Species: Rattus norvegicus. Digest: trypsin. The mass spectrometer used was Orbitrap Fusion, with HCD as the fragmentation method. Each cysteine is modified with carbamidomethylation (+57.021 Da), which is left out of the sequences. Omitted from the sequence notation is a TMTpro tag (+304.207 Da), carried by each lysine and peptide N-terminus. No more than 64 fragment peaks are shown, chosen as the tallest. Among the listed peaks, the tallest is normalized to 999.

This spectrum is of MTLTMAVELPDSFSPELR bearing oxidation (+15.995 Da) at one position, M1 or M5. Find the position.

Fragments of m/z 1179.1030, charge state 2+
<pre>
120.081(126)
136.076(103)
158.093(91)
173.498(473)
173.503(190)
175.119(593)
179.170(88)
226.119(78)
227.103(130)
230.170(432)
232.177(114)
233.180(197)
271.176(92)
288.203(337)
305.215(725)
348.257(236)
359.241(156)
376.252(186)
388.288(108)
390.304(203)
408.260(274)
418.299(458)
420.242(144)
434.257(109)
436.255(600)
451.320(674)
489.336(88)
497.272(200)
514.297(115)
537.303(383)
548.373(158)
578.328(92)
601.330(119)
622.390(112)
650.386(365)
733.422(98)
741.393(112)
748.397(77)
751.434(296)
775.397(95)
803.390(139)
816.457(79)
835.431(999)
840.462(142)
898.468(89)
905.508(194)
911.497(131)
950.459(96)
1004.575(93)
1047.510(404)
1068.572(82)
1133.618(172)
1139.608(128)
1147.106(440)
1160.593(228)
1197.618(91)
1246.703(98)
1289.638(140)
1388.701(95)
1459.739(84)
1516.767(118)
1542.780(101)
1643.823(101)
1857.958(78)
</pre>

When tested against b1 at 436.255, b2 at 537.303 and b3 at 650.386, the placement at M5 holds and the placement at M1 does not. The site is M5: MTLTM[Oxidation]AVELPDSFSPELR.

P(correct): 0.99
Explained peaks:
imm. F 120.081
y1-NH3 158.093
y1 175.119
int PE 227.103
y2-NH3 271.176
y2 288.203
intact tag 305.215
a1 408.260
b1 436.255
y4-NH3 497.272
y4 514.297
b2 537.303
y5 601.330
a3 622.390
b3 650.386
b4-H2O 733.422
y6 748.397
b4 751.434
y7 835.431
b5 898.468
b6-CH4SO 905.508
y8 950.459
b7-CH4SO 1004.575
y9 1047.510
b7 1068.572
b8-CH4SO 1133.618
precursor-CH4SO²⁺ 1147.106
y10 1160.593
b8 1197.618
b9-CH4SO 1246.703
y11 1289.638
y12 1388.701
y13 1459.739
y14-CH4SO 1542.780
y15-CH4SO 1643.823
y17-CH4SO 1857.958